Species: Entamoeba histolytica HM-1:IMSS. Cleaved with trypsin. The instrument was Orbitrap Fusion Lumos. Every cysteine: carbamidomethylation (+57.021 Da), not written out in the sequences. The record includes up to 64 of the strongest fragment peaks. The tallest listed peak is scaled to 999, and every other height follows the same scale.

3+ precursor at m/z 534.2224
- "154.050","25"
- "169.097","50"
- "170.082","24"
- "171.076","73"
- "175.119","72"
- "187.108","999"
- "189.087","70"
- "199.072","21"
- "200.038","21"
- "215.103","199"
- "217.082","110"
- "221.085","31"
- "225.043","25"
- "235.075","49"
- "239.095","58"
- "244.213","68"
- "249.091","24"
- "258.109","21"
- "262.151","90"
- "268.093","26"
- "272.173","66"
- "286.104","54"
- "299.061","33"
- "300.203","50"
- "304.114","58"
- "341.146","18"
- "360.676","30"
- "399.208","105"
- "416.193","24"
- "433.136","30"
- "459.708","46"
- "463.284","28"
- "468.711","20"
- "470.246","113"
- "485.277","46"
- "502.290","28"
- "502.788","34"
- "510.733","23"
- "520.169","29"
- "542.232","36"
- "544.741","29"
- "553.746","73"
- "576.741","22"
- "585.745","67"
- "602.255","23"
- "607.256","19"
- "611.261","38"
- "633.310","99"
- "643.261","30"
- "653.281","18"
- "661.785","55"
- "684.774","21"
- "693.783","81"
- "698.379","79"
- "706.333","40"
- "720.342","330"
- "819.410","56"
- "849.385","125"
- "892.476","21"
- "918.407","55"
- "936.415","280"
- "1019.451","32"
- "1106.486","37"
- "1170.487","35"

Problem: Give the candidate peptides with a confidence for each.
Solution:
1. DVTDSM[+15.9949]SESYAHSR	99%

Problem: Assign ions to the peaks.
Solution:
y1: 175.119
a2: 187.108
internal-TD-CO: 189.087
internal-TD-H2O: 199.072
b2: 215.103
internal-TD: 217.082
internal-SM[+15.9949]: 235.075
y2: 262.151
internal-TDS-H2O: 286.104
internal-TDS: 304.114
y6²⁺: 360.676
y3: 399.208
y7-H2O²⁺: 416.193
y8-H2O²⁺: 459.708
y8²⁺: 468.711
y4: 470.246
y9²⁺: 542.232
y10-CH4SO²⁺: 553.746
y10-H2O²⁺: 576.741
y10²⁺: 585.745
y11-CH4SO²⁺: 611.261
y5: 633.310
y11²⁺: 643.261
y12-CH4SO²⁺: 661.785
y12-H2O²⁺: 684.774
y12²⁺: 693.783
y6: 720.342
y7: 849.385
y8-H2O: 918.407
y8: 936.415
y9-CH4SO: 1019.451
y10-CH4SO: 1106.486
y10: 1170.487

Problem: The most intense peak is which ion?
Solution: mz=187.108; ion=a2; description=the first 2 residues (DV), charge 1+, minus CO

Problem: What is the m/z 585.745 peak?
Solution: That's y10²⁺ at m/z 585.745, in other words the last 10 residues (SMSESYAHSR), charge 2+.

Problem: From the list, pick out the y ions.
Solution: y1, y2, y3, y4, y5, y6, y7, y8, y9, y10, y11 and y12.